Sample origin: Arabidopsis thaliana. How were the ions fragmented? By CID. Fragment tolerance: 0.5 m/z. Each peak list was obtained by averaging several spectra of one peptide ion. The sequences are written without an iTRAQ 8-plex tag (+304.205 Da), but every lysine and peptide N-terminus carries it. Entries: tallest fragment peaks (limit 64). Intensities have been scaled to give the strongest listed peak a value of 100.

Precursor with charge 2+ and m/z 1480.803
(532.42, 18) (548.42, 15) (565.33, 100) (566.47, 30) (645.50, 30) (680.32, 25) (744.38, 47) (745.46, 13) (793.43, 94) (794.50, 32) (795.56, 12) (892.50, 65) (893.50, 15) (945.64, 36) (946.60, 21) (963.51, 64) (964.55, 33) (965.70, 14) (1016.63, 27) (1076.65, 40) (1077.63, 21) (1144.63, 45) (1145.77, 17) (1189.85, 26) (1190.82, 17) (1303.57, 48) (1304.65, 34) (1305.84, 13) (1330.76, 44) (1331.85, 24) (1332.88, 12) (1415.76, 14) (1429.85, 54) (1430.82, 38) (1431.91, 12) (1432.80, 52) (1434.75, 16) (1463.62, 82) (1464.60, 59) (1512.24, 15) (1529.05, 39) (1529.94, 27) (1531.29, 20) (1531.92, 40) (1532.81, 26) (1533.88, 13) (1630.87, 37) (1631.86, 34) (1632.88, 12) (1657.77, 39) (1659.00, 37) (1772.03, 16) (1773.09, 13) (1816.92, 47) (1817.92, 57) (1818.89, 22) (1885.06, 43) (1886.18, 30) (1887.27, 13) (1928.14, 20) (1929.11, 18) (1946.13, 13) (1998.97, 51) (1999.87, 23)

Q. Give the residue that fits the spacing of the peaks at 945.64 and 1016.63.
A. It works out to 70.99, which fits alanine (A) (residue mass 71.04).

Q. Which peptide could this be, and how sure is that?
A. LNLVSNAQGEVVENLLAVLDNFER 99%

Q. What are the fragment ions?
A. [(565.33, "y4"), (793.43, "y6"), (892.50, "y7"), (963.51, "y8"), (1817.92, "y16 13C"), (1429.85, "b11"), (1432.80, "y12"), (1303.57, "y11"), (1816.92, "y16"), (1144.63, "b8"), (1330.76, "b10"), (1885.06, "b15"), (1531.92, "y13"), (1076.65, "y9"), (1430.82, "b11 13C"), (1630.87, "y14"), (945.64, "b6"), (1631.86, "y14 13C"), (1304.65, "y11 13C"), (964.55, "y8 13C"), (794.50, "y6 13C"), (1886.18, "b15 13C"), (645.50, "b3"), (566.47, "y4 13C"), (1016.63, "b7"), (1189.85, "y10"), (1532.81, "y13 13C"), (680.32, "y5"), (1331.85, "b10 13C"), (946.60, "b6 13C"), (1077.63, "y9 13C"), (532.42, "b2"), (1145.77, "b8 13C"), (1190.82, "y10 13C"), (1772.03, "b14"), (893.50, "y7 13C"), (1415.76, "y12-NH3"), (1773.09, "b14 13C")]

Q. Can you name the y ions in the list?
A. y4, y5, y6, y7, y8, y9, y10, y11, y12, y13, y14 and y16.

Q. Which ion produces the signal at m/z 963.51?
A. At m/z 963.51 the ion is y8, which denotes the last 8 residues (AVLDNFER), charge 1+.

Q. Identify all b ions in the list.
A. b2, b3, b6, b7, b8, b10, b11, b14 and b15.